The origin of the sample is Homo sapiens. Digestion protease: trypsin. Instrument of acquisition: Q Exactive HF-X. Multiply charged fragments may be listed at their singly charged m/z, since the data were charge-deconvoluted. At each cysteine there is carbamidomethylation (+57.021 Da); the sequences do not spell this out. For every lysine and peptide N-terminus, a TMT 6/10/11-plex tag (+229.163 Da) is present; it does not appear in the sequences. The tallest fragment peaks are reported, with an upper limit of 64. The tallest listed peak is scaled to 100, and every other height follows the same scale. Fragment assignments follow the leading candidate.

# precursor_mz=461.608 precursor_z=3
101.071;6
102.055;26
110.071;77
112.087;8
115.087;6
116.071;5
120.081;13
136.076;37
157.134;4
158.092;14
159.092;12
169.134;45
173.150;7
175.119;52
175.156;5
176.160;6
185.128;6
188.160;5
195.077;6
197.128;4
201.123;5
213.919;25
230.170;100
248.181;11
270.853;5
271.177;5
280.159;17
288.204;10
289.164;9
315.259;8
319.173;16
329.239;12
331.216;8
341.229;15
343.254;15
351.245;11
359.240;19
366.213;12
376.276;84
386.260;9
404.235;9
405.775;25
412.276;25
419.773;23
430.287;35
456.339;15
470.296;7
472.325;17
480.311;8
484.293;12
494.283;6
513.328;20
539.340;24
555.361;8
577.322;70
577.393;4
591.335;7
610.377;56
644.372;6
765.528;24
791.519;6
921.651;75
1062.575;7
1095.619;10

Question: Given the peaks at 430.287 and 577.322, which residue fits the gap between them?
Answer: The residue mass of methionine (M) with oxidation is 147.035, which matches the gap of 147.035.

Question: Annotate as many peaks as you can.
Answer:
136.076	immonium Y
230.170	intact tag
329.239	b1+
376.276	y1+
412.276	b2-H2O+
430.287	b2+
539.340	y2+
577.322	b3+
610.377	y3+

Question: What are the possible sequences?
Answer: VTM[Oxidation]PVAYK - high, 99%

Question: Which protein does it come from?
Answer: Protein-glutamine gamma-glutamyltransferase K (TGM1, P22735), residues 646 to 653.

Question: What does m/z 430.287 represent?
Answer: Assignment for m/z 430.287: b2+, i.e. the first 2 residues (VT), charge 1+.

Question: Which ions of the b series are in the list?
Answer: b1, b2 and b3.